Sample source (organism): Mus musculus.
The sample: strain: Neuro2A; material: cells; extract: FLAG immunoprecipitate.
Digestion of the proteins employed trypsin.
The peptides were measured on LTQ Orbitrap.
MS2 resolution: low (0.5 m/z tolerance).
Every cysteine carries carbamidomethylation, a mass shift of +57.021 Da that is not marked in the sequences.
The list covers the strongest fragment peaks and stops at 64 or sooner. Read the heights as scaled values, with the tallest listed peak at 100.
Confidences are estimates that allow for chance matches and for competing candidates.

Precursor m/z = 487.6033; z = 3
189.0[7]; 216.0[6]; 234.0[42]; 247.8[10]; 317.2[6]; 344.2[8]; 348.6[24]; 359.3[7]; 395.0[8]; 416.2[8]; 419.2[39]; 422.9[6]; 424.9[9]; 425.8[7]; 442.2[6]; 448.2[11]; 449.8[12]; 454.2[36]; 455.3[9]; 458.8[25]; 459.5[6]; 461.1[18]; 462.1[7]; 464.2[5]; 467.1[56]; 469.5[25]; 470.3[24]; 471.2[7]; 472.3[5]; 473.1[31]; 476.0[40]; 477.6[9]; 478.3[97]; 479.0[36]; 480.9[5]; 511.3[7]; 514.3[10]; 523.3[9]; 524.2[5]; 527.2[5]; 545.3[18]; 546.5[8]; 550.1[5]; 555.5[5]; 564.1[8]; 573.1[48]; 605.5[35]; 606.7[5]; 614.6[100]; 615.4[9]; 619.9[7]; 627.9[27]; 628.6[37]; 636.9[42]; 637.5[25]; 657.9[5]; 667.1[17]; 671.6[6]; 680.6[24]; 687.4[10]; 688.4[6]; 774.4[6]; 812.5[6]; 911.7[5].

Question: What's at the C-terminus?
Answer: Lysine, K.

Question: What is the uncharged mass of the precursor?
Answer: 1459.788 Da, i.e. (m/z − 1.00728) × 3.

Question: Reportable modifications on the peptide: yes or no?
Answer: No modification to report.

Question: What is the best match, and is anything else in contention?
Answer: TSQVEKTPKVESK 0.99

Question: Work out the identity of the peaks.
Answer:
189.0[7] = b2; 216.0[6] = ?; 234.0[42] = y2; 247.8[10] = ?; 317.2[6] = b3; 344.2[8] = y6(2+); 348.6[24] = ?; 359.3[7] = ?; 395.0[8] = y7(2+); 416.2[8] = b4; 419.2[39] = ?; 422.9[6] = ?; 424.9[9] = y11(3+); 425.8[7] = ?; 442.2[6] = ?; 448.2[11] = ?; 449.8[12] = y8-H2O(2+); 454.2[36] = y12(3+); 455.3[9] = ?; 458.8[25] = y8(2+); 459.5[6] = ?; 461.1[18] = ?; 462.1[7] = ?; 464.2[5] = ?; 467.1[56] = ?; 469.5[25] = ?; 470.3[24] = ?; 471.2[7] = ?; 472.3[5] = ?; 473.1[31] = ?; 476.0[40] = ?; 477.6[9] = ?; 478.3[97] = ?; 479.0[36] = ?; 480.9[5] = ?; 511.3[7] = ?; 514.3[10] = y9-H2O(2+); 523.3[9] = y9(2+); 524.2[5] = ?; 527.2[5] = b5-H2O; 545.3[18] = b5; 546.5[8] = b5 isotope; 550.1[5] = b10(2+); 555.5[5] = ?; 564.1[8] = ?; 573.1[48] = y10(2+); 605.5[35] = b11-H2O(2+); 606.7[5] = ?; 614.6[100] = b11(2+); 615.4[9] = ?; 619.9[7] = ?; 627.9[27] = y11-H2O(2+); 628.6[37] = ?; 636.9[42] = y11(2+); 637.5[25] = ?; 657.9[5] = b12(2+); 667.1[17] = ?; 671.6[6] = ?; 680.6[24] = y12(2+); 687.4[10] = y6; 688.4[6] = y6 isotope; 774.4[6] = b7; 812.5[6] = ?; 911.7[5] = ?.

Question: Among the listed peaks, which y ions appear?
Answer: y2, y6, y7, y8, y9, y10, y11 and y12.